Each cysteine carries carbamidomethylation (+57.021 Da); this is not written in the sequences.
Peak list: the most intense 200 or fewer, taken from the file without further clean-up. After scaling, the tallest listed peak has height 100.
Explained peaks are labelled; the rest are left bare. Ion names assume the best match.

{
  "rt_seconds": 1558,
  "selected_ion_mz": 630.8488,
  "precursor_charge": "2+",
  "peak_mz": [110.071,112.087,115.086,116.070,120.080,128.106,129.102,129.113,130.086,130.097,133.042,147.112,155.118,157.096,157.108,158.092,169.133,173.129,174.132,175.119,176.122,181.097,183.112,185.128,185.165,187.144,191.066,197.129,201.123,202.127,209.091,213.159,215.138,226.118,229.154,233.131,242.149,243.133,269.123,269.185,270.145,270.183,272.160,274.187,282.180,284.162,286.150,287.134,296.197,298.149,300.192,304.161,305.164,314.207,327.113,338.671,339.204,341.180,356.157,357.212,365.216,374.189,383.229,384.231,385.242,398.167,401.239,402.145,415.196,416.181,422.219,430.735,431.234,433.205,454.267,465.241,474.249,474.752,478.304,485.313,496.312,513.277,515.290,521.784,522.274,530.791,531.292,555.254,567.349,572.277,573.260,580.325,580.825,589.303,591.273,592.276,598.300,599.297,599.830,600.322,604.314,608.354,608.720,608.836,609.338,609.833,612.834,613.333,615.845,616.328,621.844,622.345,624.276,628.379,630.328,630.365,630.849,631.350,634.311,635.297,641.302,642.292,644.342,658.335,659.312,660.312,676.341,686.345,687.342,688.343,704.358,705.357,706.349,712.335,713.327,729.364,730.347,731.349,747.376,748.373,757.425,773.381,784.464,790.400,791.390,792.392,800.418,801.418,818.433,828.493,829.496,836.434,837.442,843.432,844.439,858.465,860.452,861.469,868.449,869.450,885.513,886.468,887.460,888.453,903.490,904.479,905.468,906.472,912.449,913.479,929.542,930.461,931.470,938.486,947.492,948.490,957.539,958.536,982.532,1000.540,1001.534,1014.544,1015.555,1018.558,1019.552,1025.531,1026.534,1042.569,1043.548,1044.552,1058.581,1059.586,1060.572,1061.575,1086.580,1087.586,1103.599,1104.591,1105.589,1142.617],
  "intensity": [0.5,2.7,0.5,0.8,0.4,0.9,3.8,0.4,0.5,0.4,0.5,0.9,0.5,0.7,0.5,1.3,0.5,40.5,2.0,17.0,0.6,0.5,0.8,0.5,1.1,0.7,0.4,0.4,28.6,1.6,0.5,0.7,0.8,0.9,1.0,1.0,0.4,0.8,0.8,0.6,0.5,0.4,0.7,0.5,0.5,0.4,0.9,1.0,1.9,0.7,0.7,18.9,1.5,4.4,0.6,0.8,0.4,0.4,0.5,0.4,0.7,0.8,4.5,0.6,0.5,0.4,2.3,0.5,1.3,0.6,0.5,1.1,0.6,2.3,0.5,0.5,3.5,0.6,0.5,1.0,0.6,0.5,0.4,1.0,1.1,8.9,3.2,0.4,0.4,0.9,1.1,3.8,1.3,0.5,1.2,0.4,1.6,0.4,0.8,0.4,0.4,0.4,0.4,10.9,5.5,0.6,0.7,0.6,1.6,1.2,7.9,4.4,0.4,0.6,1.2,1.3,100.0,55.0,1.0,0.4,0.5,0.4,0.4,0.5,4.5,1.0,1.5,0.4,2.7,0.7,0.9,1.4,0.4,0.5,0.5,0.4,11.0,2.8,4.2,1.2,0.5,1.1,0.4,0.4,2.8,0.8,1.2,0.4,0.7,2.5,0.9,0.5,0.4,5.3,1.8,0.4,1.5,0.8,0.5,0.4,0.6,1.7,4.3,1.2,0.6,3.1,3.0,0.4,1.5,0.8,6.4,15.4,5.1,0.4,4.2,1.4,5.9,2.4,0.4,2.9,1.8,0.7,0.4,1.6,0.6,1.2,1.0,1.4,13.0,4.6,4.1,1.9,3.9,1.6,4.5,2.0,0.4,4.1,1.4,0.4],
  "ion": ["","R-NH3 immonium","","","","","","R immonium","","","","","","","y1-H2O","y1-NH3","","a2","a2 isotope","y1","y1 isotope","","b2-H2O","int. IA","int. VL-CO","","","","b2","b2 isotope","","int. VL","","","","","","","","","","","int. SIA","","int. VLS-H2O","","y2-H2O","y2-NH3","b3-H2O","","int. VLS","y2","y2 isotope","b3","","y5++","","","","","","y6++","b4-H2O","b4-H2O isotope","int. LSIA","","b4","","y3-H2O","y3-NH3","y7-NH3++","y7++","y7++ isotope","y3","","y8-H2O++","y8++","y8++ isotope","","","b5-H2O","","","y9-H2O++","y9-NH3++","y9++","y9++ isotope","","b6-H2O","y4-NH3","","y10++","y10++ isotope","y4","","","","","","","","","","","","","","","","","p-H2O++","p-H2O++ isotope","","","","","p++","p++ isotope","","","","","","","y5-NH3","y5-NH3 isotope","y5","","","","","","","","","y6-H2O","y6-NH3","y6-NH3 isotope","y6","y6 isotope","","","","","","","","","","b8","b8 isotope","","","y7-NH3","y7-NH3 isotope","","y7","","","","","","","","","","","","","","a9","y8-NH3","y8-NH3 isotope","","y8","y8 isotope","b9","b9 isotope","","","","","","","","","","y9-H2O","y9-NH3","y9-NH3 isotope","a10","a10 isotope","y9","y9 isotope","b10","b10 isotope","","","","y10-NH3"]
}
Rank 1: TVLSIASREER (confidence 99%)
Modifications: none
Intensity explained: 80%
Backbone bonds with an ion: 10 of 10
Neutral mass: 1259.683 Da
Stretches of unproven order: none

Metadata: Experimental condition: run type: standard. The experiment used HCD for fragmentation. Material: synthetic peptides.